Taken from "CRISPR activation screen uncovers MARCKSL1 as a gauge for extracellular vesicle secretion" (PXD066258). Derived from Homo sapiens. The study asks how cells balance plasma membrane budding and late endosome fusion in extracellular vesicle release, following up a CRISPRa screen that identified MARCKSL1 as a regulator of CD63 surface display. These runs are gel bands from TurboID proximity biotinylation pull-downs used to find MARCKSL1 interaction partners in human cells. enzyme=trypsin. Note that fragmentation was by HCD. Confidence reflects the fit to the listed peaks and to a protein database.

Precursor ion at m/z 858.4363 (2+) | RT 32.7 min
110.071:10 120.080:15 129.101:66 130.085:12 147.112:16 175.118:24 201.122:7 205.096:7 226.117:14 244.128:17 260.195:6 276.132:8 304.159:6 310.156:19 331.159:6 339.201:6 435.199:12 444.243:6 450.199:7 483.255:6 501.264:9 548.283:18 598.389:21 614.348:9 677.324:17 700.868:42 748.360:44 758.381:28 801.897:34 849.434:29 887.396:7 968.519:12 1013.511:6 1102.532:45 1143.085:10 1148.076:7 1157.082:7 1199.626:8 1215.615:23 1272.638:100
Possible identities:
1) LSDKGLK[Biotin]AELMER [good]
PTMs: biotinylation on K7; Precursor error: -9.6 ppm; Bonds covered: 12 of 12; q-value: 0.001; Protein match: Heterogeneous nuclear ribonucleoprotein U (HNRNPU, Q00839); Order not shown by the fragments: none
Explained peaks:
175.118,y1
304.159,y2
435.199,y3
548.283,y4
677.324,y5
748.360,y6
1102.532,y7
1215.615,y8
1272.638,y9
700.868,y10^2
758.381,y11^2
801.897,y12^2
201.122,b2
444.243,b4
501.264,b5
614.348,b6
968.519,b7
483.255,b5-18
849.434,parent-18^2
244.128,internal DK
331.159,internal SDK